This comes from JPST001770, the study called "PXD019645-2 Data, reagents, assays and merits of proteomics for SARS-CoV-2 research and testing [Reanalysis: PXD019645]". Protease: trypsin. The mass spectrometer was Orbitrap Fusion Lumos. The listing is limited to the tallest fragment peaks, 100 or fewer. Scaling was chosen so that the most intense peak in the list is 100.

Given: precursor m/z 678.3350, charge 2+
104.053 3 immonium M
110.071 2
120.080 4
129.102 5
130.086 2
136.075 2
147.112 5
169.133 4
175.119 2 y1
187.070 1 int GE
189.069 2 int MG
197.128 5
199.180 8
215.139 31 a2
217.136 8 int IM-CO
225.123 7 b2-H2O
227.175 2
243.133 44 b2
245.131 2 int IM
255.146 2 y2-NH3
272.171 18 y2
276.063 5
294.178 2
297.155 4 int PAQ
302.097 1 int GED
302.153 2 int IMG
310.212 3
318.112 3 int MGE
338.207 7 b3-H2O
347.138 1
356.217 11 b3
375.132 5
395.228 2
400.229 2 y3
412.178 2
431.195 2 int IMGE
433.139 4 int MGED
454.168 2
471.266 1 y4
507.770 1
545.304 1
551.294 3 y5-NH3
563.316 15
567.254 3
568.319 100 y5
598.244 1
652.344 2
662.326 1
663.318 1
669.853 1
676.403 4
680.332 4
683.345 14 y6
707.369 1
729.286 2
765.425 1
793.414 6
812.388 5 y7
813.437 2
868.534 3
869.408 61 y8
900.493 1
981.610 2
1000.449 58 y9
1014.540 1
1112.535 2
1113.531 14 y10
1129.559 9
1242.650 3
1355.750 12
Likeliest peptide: ELIMGEDPAQPR
Confidence: almost certain
Could also be: n/a
Modified residues: none
Formula: C57H94N16O20S
Mass error: +0.3 ppm
Share of listed intensity explained: 74%
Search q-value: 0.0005
Likely co-fragmented peptide: LLDNSHLPATFK, 2+, precursor 678.37. Ions: y1 147.112, b2 227.175, y2 294.178, y3 395.228, y5 563.316, y6 676.403, b6 680.332, b7 793.414, y8 900.493, y9 1014.540, y10 1129.559, y11 1242.650